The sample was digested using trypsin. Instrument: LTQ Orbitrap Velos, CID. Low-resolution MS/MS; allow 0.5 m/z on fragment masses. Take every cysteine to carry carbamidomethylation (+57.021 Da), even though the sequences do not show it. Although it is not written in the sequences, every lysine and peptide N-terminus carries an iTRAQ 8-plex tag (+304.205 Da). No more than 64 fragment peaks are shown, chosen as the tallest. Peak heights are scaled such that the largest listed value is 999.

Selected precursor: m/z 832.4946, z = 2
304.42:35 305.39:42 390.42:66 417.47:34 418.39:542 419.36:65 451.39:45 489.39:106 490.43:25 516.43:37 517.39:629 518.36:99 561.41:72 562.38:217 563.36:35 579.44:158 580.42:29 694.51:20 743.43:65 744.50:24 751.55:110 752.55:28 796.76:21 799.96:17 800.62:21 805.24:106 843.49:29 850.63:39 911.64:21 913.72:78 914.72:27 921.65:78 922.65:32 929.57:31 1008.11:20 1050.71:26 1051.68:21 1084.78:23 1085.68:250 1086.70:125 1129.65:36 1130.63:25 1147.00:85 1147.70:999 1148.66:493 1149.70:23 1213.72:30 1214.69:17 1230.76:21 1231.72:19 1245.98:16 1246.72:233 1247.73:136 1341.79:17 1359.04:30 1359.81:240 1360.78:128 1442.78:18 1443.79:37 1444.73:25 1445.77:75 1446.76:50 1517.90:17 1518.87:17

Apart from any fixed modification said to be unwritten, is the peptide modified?
Nope.

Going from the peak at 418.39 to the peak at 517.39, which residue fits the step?
The distance between the peaks is 99.00, which fits the residue mass of valine (V), 99.07.

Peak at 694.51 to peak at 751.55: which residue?
The step is 57.04; glycine (G) has residue mass 57.02 and matches it.

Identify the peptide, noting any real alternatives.
LVPEAVGDQK
Assignment confidence: very high, 99%
Lower-ranked matches: -

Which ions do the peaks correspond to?
451.39 = y1, 579.44 = y2, 694.51 = y3, 751.55 = y4, 850.63 = y5, 921.65 = y6, 1050.71 = y7, 1147.70 = y8, 1246.72 = y9, 418.39 = b1, 517.39 = b2, 743.43 = b4, 913.72 = b6, 1085.68 = b8, 1213.72 = b9, 561.41 = y2-H2O, 562.38 = y2-NH3, 1129.65 = y8-H2O, 390.42 = a1, 489.39 = a2, 419.36 = b1 isotope, 518.36 = b2 isotope, 563.36 = y2-NH3 isotope, 580.42 = y2 isotope, 744.50 = b4 isotope, 752.55 = y4 isotope, 914.72 = b6 isotope, 922.65 = y6 isotope, 1051.68 = y7 isotope, 1086.70 = b8 isotope, 1148.66 = y8 isotope, 1214.69 = b9 isotope, 1247.73 = y9 isotope

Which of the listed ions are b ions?
b1, b2, b4, b6, b8 and b9.

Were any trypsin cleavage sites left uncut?
Zero.

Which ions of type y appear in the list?
y1, y2, y3, y4, y5, y6, y7, y8 and y9.